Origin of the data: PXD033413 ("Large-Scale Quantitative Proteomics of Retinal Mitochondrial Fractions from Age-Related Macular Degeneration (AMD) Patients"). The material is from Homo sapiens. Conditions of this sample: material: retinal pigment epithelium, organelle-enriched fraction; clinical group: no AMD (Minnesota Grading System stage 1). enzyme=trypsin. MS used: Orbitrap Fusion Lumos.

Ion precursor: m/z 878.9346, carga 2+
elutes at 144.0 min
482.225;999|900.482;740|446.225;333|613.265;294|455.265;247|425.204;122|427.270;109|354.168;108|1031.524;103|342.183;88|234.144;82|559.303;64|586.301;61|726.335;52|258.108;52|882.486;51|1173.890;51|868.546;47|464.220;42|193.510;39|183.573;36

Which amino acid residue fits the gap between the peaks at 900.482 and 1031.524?
A gap of 131.042 fits methionine (M), residue mass 131.040.

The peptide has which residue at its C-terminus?
K = lysine.

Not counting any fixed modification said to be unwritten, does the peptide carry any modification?
Yes, this peptide has cyclisation to pyroglutamate on the N-terminus.

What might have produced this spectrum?
(pyro)-QLEAGMLMPPFIPDSK
How sure: almost certain

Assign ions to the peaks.
234.14 y2, 446.23 y4, 559.30 y5, 900.48 y8, 1031.52 y9, 354.17 b3, 425.20 b4, 482.23 b5, 613.27 b6, 258.11 internal EAG, 342.18 internal LMP, 455.27 internal PPFI

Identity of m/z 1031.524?
The annotation at m/z 1031.524 is y9, which stands for the last 9 residues (MPPFIPDSK), charge 1+.

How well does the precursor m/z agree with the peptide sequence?
Calculation gives m/z 878.9361, hence an error of -1.7 ppm.

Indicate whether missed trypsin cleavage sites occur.
No site was missed.

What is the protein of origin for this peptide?
Rhodopsin kinase GRK1 (GRK1, Q15835), residues 462 to 477.